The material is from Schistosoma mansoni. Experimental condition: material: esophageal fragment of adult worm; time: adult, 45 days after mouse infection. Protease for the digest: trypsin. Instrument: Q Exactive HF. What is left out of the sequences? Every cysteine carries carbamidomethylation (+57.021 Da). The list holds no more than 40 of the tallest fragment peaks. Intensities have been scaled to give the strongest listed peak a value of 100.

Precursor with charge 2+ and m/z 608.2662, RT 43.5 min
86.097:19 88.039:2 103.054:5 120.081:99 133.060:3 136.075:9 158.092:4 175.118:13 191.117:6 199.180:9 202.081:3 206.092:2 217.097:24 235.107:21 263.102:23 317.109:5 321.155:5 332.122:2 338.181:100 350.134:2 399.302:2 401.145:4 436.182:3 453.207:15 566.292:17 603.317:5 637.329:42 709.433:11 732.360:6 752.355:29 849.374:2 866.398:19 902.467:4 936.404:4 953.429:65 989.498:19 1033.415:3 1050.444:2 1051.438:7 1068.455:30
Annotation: y1 = 175.12 | y2 = 338.18 | y3 = 453.21 | y4 = 566.29 | y5 = 637.33 | y6 = 752.36 | y7 = 866.40 | y8 = 953.43 | y9 = 1068.46 | b2 = 263.10 | b3 = 350.13 | y1-NH3 = 158.09 | y2-NH3 = 321.16 | y3-NH3 = 436.18 | y7-NH3 = 849.37 | y8-NH3 = 936.40 | y9-H2O = 1050.44 | y9-NH3 = 1051.44 | b3-H2O = 332.12 | a2 = 235.11 | int SN = 202.08 | int DSN = 317.11 | L/I immonium = 86.10 | D immonium = 88.04 | F immonium = 120.08 | Y immonium = 136.08
Best hit: FDSNDALDYR
Assignment confidence: very strong, 99%
Monoisotopic mass: 1214.5204 Da | Precursor error: -2.1 ppm | Explained intensity: 84% | Bonds covered: 9 of 9 | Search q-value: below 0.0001 | From protein: Protein kinase domain-containing protein (A0A3Q0KTA0) | Location: 84-93 | Taxon: Schistosoma mansoni